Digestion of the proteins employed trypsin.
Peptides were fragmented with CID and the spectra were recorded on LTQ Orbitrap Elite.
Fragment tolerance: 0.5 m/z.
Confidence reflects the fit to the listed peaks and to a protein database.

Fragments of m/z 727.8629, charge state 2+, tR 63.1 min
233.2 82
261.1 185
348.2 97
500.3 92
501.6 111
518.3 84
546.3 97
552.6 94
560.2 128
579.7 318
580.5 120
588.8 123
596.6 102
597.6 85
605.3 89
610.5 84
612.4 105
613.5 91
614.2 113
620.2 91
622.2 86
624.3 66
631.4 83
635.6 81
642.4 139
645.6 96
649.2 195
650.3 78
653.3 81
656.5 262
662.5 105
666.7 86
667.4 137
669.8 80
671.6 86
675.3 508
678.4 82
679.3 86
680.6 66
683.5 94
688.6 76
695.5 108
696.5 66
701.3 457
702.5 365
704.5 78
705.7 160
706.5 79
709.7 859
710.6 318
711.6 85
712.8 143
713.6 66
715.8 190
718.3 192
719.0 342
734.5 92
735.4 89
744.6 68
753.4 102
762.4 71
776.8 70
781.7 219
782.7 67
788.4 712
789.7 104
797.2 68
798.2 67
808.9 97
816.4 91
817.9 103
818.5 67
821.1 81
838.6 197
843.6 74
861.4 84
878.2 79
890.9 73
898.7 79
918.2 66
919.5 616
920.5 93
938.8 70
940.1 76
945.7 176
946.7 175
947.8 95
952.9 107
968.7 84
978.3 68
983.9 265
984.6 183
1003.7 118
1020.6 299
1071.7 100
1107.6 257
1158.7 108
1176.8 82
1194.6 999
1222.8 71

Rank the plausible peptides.
LFSSTMIDDLAGGK 0.99

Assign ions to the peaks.
233.2 a2+, 261.1 y3+ or b2+, 348.2 b3+, 518.3 b5-H2O+, 560.2 y6+, 649.2 b6-H2O+, 667.4 b6+, 675.3 y7+, 719.0 precursor-H2O++, 762.4 b7-H2O+, 788.4 y8+, 919.5 y9+, 920.5 y9+ 13C, 1020.6 y10+, 1107.6 y11+, 1194.6 y12+